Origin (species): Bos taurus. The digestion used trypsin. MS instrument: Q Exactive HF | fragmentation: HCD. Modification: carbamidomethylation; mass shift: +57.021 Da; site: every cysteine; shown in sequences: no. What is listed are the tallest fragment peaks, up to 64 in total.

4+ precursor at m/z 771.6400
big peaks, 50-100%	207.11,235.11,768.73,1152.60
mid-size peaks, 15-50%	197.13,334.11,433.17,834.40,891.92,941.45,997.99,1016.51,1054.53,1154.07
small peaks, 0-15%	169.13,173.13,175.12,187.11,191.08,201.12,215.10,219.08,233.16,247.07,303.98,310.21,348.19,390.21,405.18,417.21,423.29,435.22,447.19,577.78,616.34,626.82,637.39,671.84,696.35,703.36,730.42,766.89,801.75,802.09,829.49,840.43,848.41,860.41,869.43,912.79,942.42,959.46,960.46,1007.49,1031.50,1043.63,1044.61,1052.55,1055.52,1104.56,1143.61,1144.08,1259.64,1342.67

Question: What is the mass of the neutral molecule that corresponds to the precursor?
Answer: The m/z less the proton mass (1.00728), all multiplied by 4, is 3082.531 Da.

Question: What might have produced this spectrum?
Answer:
- SFISMDVPVLIVN(deam)GKDDVHGVEDELAQR [secure, 98%]

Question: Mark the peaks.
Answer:
a2: 207.11
y21^2+: 1152.60
b2: 235.11
y21^3+: 768.73
SMD internal: 334.11
y17^2+: 941.45
y18^2+: 997.99
y15^2+: 834.40
y19^2+: 1054.53
y16^2+: 891.92
y9: 1016.51
VP internal: 197.13
SMDV internal: 433.17
PVL internal: 310.21
y11^2+: 626.82
IS internal: 201.12
y22^3+ iso1: 802.09
b3: 348.19
y25^3+: 912.79
y7: 860.41
VP-CO internal: 169.13
y5: 616.34
PVLIVN(deam) internal: 637.39
b4: 435.22
PVLI internal: 423.29
ISMD internal: 447.19
y21-NH3^2+: 1144.08
DV-CO internal: 187.11
y8: 959.46
IS-CO internal: 173.13
y23^2+: 1259.64
b4-H2O: 417.21
SM-CO internal: 191.08
DV internal: 215.10
y19^3+: 703.36
y1: 175.12
SM internal: 219.08
MD internal: 247.07
y22^3+: 801.75

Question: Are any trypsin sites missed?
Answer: Missed after K15; count 1.

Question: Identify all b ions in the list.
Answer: b2, b3 and b4.

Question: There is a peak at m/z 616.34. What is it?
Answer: m/z: 616.34 | Ion: y5 | Description: the last 5 residues (ELAQR), charge 1+